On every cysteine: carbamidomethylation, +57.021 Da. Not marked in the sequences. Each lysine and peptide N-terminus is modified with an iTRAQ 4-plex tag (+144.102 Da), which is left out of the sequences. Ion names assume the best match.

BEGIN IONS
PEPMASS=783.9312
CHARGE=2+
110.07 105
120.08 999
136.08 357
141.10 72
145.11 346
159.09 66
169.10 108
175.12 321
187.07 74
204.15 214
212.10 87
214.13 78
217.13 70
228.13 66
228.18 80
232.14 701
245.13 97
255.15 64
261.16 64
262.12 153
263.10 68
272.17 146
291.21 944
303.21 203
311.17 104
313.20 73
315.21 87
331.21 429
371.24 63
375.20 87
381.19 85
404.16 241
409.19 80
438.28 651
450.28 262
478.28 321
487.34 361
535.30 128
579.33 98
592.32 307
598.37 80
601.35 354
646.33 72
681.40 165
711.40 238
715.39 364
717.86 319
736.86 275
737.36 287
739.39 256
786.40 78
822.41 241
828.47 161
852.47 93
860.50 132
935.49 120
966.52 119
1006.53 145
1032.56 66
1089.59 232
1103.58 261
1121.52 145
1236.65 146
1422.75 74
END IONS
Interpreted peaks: 120.08 = imm F; 136.08 = imm Y; 145.11 = tag ion; 204.15 = a1; 228.13 = int(IN); 232.14 = b1; 261.16 = int(FI); 262.12 = int(FGG); 291.21 = y1; 303.21 = a2; 313.20 = b2-H2O; 331.21 = b2; 375.20 = int(FIN); 409.19 = int(FGGF); 438.28 = y2; 450.28 = a3; 478.28 = b3; 535.30 = b4; 592.32 = b5; 601.35 = y3; 711.40 = a6; 715.39 = y4; 739.39 = b6; 828.47 = y5; 852.47 = b7; 966.52 = b8; 1032.56 = y7; 1089.59 = y8; 1236.65 = y9
Peptide: SVFGGFINYFK (0.99)
Precursor error: -0.5 ppm
Matched intensity: 63%
Protein: Synaptosomal-associated protein 29 (Snap29, Q9ERB0)
Location: 114-124
Observed mass: 1565.848 Da
Order not shown by the fragments: none

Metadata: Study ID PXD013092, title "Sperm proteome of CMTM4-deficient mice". The biological material was derived from Mus musculus. Experimental condition: material: sperm; itraq mix: Cmtm4 knockout and wild type. The proteins had been digested by trypsin. Instrument: Q Exactive.